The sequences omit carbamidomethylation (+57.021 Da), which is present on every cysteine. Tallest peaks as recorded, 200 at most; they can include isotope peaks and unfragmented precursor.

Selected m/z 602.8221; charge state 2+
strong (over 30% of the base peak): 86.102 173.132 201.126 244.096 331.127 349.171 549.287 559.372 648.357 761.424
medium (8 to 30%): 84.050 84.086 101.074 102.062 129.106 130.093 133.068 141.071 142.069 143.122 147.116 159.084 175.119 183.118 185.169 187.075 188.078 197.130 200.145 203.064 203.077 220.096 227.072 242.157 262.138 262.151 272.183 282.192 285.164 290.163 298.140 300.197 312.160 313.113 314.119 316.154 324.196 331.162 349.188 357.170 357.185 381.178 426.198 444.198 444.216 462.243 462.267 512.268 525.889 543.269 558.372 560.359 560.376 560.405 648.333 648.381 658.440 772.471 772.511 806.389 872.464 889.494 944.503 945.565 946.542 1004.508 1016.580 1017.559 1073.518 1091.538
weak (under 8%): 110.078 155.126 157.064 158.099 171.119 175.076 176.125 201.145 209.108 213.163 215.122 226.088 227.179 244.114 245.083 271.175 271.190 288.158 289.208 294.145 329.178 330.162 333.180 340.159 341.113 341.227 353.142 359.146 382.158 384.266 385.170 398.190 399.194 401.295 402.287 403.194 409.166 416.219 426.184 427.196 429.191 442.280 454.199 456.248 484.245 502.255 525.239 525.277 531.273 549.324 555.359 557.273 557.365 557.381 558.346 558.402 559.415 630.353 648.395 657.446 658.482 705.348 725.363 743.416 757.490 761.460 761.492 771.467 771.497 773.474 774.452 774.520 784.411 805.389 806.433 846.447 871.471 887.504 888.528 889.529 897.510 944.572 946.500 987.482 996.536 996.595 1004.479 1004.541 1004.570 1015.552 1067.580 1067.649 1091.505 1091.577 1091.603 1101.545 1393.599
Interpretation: LSDQLVSLSDK
Confidence in the match: 99%
Elemental formula: C51H89N13O20; Theoretical neutral mass: 1203.6347 Da; Precursor mass error: -4.2 ppm; Matched intensity: 32%; Cleavages seen: 10 of 10; Neutral mass: 1203.630 Da; Residues whose order the peaks leave open: none
Matched peaks: y1 at 147.116, y2 at 262.138, y3 at 349.171, y4 at 462.267, y5 at 549.287, y6 at 648.357, y7 at 761.424, y8 at 889.494, y9 at 1004.508, y10 at 1091.538, b2 at 201.126, b3 at 316.154, b4 at 444.216, b5 at 557.273, b7 at 743.416, y3-H2O at 331.162, y5-H2O at 531.273, y6-H2O at 630.353, y8-H2O at 871.471, y8-NH3 at 872.464, y9-NH3 at 987.482, y10-H2O at 1073.518, b2-H2O at 183.118, b3-H2O at 298.140, b4-H2O at 426.198, b4-NH3 at 427.196, b7-H2O at 725.363, a2 at 173.132, a3 at 288.158, a4 at 416.219, internal-SDQ-H2O at 313.113, internal-SDQ at 331.127, internal-DQL at 357.170, internal-DQLV at 456.248, immonium Q at 101.074

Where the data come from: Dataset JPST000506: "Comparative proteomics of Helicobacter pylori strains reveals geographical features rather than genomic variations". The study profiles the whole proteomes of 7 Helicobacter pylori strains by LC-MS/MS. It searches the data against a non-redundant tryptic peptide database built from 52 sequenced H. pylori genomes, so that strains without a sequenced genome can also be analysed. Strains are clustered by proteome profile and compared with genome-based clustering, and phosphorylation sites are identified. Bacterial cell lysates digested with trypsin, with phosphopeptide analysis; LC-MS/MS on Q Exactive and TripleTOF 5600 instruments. The sample: organism: Helicobacter pylori. The proteins had been digested by trypsin.